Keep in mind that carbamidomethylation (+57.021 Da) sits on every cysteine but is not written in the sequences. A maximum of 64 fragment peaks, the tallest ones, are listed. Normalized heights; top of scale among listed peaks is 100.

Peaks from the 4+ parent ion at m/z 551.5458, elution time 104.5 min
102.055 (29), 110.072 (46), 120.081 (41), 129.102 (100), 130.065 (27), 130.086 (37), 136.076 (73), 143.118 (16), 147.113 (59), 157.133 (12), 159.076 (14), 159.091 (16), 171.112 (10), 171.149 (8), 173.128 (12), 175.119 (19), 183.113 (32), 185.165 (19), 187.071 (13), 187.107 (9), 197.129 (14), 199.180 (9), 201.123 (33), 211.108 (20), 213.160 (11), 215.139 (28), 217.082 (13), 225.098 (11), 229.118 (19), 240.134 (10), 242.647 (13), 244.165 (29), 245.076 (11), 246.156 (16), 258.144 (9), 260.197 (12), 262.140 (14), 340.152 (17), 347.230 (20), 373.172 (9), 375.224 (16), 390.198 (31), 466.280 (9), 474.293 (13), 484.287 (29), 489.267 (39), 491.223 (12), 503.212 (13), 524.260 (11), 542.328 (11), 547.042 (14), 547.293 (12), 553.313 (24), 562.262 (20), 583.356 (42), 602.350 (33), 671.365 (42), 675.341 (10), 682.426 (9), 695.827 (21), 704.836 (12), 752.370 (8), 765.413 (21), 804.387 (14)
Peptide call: ELEHALEKN(deam)EVDLVVHSLK
Conf.: probable
Other contenders: none in contention
Modified residues: deamidation on N9
Molecular formula: C97H159N25O33
Error: +0.4 ppm
Explained intensity: 42%
Backbone bonds with an ion: 7 of 18
Protein: Porphobilinogen deaminase (HMBS, P08397)
Taxon: Homo sapiens
Residues the ladder does not order: E1-D12
Labelled peaks: 129.102: y1-H2O, 147.113: y1, 110.072: immonium H, 583.356: y5, 130.086: y1-NH3, 102.055: a1, 484.287: y4, 215.139: a2, 695.827: b12-H2O^2, 562.262: b5-H2O, 347.230: y3, 547.042: prec-H2O^4, 804.387: b7-H2O, 242.647: y4^2, 491.223: b4-H2O, 547.293: prec-NH3^4, 260.197: y2, 704.836: b12^2, 524.260: b9-H2O^2, 675.341: b6-H2O, 373.172: int EKN(deam), 682.426: y6, 466.280: y4-H2O, 752.370: b13-H2O^2

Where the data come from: Sample from Homo sapiens. The protein sample was treated with trypsin for digestion. MS/MS fragmentation: HCD.